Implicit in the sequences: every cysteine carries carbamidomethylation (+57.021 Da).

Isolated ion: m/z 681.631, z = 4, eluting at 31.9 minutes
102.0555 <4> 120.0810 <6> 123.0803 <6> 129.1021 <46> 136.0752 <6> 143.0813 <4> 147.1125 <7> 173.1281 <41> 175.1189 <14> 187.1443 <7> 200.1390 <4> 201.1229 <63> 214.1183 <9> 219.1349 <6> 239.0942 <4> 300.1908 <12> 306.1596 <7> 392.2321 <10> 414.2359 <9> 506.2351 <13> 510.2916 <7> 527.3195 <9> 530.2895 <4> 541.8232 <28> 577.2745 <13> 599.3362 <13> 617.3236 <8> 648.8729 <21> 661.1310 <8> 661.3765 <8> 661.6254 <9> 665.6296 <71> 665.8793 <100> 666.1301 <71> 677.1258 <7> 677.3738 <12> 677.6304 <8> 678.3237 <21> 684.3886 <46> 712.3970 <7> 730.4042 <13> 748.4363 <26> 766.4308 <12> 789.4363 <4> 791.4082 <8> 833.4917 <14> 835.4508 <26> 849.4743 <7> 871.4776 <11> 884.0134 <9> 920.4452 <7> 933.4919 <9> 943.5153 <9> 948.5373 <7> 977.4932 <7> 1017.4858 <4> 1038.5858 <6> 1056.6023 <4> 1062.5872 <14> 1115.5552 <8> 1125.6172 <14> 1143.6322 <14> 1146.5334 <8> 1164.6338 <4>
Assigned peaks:
102.0555  imm E
173.1281  a(2)+
175.1189  y(1)+
201.1229  b(2)+
300.1908  b(3)+
392.2321  y(7)++
414.2359  internal KAVD
541.8232  y(10)++
599.3362  y(11)++
648.8729  y(12)++
665.6296  precursor-CH4SO++++
665.8793  precursor-CH4SO++++ M+1
666.1301  precursor-CH4SO++++ M+2
677.1258  precursor-H2O++++
677.3738  precursor-NH3++++
677.6304  precursor-NH3++++ M+1
684.3886  y(13)++
748.4363  y(14)++
766.4308  y(7)-NH3+
833.4917  y(16)++
884.0134  y(17)++
1115.5552  b(10)+
1164.6338  b(11)-CH4SO+
Potential peptides:
- ISVREPM(+15.99)QTGIKAVDSLVPIGRGQR: secure, 99%
Mods: oxidation on M7 | Theoretical neutral mass: 2722.4912 Da | Intensity explained: 61% | Protein match: ATP synthase F(1) complex subunit alpha, mitochondrial (ATP5F1A, P25705) | Species: Homo sapiens | Neutral mass: 2722.495 Da | Order taken from the database: I1-S2, R4-Q8, S16-V18, P19-Q24

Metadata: Material from Homo sapiens was analysed. The sample: material: ejaculated spermatozoa. Peptides were produced with trypsin as the protease. Fragmentation method: HCD.